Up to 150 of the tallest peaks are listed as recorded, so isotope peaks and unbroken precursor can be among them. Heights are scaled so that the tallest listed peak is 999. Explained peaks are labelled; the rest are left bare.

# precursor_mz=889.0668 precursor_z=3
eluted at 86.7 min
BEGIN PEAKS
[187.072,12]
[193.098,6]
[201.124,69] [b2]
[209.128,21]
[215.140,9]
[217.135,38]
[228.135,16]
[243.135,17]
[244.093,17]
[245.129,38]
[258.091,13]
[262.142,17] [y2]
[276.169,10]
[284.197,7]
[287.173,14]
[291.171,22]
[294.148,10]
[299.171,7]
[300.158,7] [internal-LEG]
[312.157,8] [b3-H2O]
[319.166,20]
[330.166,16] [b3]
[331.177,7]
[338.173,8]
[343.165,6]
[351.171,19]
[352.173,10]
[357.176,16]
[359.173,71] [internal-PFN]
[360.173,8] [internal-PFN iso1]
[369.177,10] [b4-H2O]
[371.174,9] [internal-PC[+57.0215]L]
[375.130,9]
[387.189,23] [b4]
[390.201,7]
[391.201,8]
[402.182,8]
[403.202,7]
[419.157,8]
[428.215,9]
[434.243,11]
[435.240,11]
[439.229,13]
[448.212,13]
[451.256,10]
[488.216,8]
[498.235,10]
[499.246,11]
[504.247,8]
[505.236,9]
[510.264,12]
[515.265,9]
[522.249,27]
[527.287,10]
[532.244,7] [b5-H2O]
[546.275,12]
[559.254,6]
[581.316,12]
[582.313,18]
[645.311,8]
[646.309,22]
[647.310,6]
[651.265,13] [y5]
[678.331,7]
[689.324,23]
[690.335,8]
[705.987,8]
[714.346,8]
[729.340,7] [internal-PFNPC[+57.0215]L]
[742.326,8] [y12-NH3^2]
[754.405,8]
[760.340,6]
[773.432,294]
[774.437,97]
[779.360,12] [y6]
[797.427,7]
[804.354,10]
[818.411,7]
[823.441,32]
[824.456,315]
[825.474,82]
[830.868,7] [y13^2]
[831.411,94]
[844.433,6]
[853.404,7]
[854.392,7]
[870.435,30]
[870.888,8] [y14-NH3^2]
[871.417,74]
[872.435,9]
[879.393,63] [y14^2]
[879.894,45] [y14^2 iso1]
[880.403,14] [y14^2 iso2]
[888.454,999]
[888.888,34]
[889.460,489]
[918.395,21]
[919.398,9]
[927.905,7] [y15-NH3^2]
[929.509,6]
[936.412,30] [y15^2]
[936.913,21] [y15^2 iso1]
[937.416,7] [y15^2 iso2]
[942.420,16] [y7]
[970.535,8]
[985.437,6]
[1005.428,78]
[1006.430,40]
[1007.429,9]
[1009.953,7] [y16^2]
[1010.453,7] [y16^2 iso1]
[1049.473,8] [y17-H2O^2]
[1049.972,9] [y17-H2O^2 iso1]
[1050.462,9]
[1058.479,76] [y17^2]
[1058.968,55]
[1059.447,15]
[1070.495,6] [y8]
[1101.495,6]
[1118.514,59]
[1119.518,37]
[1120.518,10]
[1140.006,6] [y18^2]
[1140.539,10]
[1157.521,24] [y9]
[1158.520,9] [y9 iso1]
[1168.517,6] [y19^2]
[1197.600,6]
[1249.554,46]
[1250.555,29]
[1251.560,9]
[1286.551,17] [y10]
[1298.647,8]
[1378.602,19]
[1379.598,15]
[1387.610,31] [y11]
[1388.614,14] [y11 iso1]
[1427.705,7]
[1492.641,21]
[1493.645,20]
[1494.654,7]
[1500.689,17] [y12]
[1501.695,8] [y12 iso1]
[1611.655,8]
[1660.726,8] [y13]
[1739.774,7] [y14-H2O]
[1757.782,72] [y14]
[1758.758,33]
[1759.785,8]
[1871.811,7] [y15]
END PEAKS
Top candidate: SLEGYPFNPC[+57.0215]LTESQYKEMEDK
Estimated confidence: 99%
Modified residues: carbamidomethylation on C10; Elemental formula: C116H173N27O41S2; Monoisotopic mass: 2664.1724 Da; Explained intensity: 18%; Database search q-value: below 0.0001; Neutral mass: 2664.179 Da; Order not fixed by the main ion series: S1-L2, E18-E20, D21-K22

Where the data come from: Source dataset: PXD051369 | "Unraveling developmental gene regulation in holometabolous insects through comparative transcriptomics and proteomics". The biological material was derived from Bombyx mori. Recorded for this sample: material: whole animal; time: pupa, day 3 post-pupation; stage: pupa. Proteins were digested with trypsin. Instrument used: Orbitrap Exploris 480. Fragmentation used: HCD.